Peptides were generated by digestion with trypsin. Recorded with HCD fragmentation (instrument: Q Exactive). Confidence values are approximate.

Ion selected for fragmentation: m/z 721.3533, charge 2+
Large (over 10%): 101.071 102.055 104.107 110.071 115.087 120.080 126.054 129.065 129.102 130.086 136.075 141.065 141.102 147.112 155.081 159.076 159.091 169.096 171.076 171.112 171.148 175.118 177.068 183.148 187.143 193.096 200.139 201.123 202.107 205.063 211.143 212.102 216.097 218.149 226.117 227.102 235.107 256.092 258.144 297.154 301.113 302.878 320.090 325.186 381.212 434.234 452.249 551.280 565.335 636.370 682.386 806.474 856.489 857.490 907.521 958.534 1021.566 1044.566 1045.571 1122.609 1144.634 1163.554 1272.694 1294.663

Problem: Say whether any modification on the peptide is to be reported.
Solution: Yes (oxidation on M1).

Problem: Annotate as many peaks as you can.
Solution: {"y1 +K": 147.11, "y2 +A": 218.15, "y3 +Y": 381.21, "y4 +A": 452.25, "y5 +L": 565.34, "y6 +A": 636.37, "y8 +GL": 806.47, "y9 +T": 907.52, "y10 +N": 1021.57, "y11 +T": 1122.61, "y13 +GD": 1294.66, "b2 +M(ox)G": 205.06, "b3 +D": 320.09, "y1-H2O": 129.10, "y1-NH3": 130.09, "y2-H2O": 200.14, "y2-NH3": 201.12, "b2-CH4SO": 141.07, "b3-CH4SO": 256.09, "a2": 177.07, "immonium Y": 136.08}

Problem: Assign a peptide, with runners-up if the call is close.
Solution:
- M(ox)GDTNTGLALAYAK, 0.99

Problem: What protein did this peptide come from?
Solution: von Willebrand factor A domain-containing protein 1 (Vwa1, Q8R2Z5), residues 108 to 121.

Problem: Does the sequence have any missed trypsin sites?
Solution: No missed cleavages.